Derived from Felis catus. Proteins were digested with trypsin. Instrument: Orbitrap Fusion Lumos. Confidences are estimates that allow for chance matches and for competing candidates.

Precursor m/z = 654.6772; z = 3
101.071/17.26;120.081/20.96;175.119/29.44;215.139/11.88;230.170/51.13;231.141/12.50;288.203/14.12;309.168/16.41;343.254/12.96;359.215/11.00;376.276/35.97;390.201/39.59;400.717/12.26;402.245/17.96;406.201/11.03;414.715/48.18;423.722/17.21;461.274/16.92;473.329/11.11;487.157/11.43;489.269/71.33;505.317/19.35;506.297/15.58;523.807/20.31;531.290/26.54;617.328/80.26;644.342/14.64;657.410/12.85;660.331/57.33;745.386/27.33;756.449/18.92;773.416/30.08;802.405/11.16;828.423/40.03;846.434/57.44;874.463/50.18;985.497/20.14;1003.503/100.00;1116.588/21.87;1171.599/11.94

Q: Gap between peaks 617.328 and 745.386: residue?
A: The distance between the peaks is 128.058, which fits the residue mass of glutamine (Q), 128.059.

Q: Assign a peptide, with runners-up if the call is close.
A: (tmt)-C(cam)VQQTIETIEENIR
Conf.: very strong, 99%

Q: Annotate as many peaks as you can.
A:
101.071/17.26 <imm Q>;120.081/20.96 <n/a>;175.119/29.44 <y1>;215.139/11.88 <int TI>;230.170/51.13 <intact tag>;231.141/12.50 <n/a>;288.203/14.12 <y2>;309.168/16.41 <n/a>;343.254/12.96 <n/a>;359.215/11.00 <n/a>;376.276/35.97 <n/a>;390.201/39.59 <b1>;400.717/12.26 <n/a>;402.245/17.96 <y3>;406.201/11.03 <n/a>;414.715/48.18 <n/a>;423.722/17.21 <n/a>;461.274/16.92 <a2>;473.329/11.11 <n/a>;487.157/11.43 <n/a>;489.269/71.33 <b2>;505.317/19.35 <n/a>;506.297/15.58 <n/a>;523.807/20.31 <n/a>;531.290/26.54 <y4>;617.328/80.26 <b3>;644.342/14.64 <n/a>;657.410/12.85 <n/a>;660.331/57.33 <y5>;745.386/27.33 <b4>;756.449/18.92 <n/a>;773.416/30.08 <y6>;802.405/11.16 <n/a>;828.423/40.03 <b5-H2O>;846.434/57.44 <b5>;874.463/50.18 <y7>;985.497/20.14 <y8-H2O>;1003.503/100.00 <y8>;1116.588/21.87 <y9>;1171.599/11.94 <b8-H2O>

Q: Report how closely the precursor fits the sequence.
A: The error is +0.4 ppm relative to the theoretical m/z of 654.6770.

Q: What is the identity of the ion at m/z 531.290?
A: The m/z 531.290 peak is y4, meaning the last 4 residues (ENIR), charge 1+.

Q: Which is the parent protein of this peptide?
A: Aminopeptidase (ERAP1, A0ABI7WVQ6), residues 943 to 956.

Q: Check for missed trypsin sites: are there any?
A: None.